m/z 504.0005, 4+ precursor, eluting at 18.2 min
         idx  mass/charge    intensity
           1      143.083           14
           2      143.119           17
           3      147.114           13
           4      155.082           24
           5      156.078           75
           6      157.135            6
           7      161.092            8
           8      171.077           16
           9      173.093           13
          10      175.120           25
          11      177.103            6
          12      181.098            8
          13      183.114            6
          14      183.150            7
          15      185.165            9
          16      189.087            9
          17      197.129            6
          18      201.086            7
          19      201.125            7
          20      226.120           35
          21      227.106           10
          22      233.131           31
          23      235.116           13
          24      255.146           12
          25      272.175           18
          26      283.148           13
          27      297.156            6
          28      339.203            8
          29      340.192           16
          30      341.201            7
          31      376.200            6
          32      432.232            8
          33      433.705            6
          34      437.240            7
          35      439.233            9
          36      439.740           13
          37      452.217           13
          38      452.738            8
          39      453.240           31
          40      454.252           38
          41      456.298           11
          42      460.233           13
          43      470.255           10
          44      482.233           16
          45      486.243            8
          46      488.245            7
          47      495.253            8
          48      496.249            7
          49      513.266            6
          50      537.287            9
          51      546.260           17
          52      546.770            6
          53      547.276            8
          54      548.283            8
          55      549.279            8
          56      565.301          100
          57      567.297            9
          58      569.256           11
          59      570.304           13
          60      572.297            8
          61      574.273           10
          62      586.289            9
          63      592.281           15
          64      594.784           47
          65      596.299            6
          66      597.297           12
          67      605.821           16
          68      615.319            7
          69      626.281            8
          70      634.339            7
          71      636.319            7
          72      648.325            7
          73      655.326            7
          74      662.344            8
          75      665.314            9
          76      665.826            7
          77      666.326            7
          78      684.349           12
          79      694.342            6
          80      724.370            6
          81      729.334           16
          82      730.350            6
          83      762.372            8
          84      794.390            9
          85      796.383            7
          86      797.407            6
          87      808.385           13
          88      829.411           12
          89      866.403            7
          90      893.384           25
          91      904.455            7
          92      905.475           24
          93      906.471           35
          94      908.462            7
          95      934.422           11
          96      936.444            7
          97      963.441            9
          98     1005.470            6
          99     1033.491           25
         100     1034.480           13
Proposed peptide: LPEPQPYPGAPHHSSYVH
Confidence: 0.99
Could also be: n/a
Formula: C93H129N25O26
Calculated mass: 2011.9541 Da
Share of listed intensity explained: 38%
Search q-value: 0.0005
Taxon: Homo sapiens
Cleavage: one end was not made by the enzyme
Peak identities:
156.078  y1
255.146  y2
592.281  y5
729.334  y6
866.403  y7
433.705  y7++
963.441  y8
482.233  y8++
1034.480  y9
546.260  y10++
594.784  y11++
340.192  b3
437.240  b4
565.301  b5
662.344  b6
574.273  y5-H2O
548.283  b5-NH3
808.385  b7-NH3
904.455  b8-H2O
1033.491  b10-NH3
183.150  a2
226.120  internal-PGA
452.217  internal-PEPQ
460.233  internal-PGAPH
597.297  internal-PGAPHH

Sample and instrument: The sample was prepared from Homo sapiens. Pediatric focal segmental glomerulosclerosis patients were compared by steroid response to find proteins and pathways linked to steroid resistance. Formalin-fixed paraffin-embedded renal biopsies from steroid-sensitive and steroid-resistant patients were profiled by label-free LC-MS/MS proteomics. Sample conditions: material: kidney biopsy, formalin-fixed paraffin-embedded; clinical group: focal segmental glomerulosclerosis (children). The proteins underwent trypsin digestion. Spectra from Q Exactive HF, fragmentation method HCD.